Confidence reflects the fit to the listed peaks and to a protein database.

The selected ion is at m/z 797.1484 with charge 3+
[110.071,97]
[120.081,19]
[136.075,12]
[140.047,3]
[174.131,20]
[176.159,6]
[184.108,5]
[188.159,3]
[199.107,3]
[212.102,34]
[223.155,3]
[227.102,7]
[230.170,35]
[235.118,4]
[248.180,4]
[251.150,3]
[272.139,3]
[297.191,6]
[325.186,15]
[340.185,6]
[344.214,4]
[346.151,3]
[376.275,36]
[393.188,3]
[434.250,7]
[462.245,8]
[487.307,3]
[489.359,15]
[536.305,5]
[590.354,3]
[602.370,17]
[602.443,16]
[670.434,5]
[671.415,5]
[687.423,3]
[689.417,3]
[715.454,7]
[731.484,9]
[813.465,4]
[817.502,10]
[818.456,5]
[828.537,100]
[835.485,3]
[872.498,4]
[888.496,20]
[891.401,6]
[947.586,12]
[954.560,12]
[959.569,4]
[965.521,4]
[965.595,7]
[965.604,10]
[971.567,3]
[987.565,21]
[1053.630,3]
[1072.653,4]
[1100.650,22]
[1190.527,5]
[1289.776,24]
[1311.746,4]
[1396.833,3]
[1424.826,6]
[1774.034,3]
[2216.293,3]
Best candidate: no peptide assigned
Precursor neutral mass: 2388.423 Da

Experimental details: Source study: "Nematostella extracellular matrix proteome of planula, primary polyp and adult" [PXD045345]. Sample source (organism): Nematostella vectensis. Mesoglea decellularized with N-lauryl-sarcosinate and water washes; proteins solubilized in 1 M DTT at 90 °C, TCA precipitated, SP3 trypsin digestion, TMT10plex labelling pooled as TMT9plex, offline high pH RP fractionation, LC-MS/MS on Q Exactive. Recorded for this sample: material: decellularized mesoglea (extracellular matrix). Digestion was done with trypsin. What were the spectra measured on? Q Exactive.